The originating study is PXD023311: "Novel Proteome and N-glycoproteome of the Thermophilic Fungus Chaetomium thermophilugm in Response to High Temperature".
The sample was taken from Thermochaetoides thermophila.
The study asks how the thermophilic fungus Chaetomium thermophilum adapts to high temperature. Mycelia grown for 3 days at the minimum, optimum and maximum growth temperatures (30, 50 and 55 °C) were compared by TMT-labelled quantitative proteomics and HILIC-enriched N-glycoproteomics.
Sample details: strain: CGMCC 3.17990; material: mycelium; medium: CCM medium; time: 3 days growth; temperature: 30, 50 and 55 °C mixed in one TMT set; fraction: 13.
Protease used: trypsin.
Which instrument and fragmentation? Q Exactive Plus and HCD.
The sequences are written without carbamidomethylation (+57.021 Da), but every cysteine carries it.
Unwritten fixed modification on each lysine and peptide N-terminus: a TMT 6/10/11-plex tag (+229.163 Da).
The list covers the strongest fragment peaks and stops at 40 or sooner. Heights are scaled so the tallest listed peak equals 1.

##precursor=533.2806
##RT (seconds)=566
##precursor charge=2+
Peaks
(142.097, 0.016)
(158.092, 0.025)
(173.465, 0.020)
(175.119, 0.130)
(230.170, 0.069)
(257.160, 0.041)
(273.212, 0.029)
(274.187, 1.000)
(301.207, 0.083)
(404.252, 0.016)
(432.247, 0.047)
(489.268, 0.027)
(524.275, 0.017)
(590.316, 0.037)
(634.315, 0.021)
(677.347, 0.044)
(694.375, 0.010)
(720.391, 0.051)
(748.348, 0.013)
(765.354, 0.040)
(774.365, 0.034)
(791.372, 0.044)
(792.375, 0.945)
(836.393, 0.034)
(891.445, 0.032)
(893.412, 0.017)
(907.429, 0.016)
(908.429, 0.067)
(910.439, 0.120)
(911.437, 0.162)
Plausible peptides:
1. AMGTSDVR: 99%
Elemental formula: C40[13C]4H77N12[15N]O15S; Theoretical neutral mass: 1064.5487 Da; Error: -2.0 ppm; Explained intensity: 82%; Cleavages seen: 7 of 7; From protein: Putative 60S ribosomal protein (CTHT_0059140, G0SD68); Observed mass: 1064.547 Da; Order not shown by the fragments: none
Matched peaks: 175.119 [y1], 274.187 [y2], 634.315 [y6], 765.354 [y7], 301.207 [b1], 432.247 [b2], 489.268 [b3], 590.316 [b4], 677.347 [b5], 792.375 [b6], 891.445 [b7], 158.092 [y1-NH3], 257.160 [y2-NH3], 774.365 [b6-H2O], 273.212 [a1], 404.252 [a2], 524.275 [parent-H2O^2], 230.170 [cleaved tag]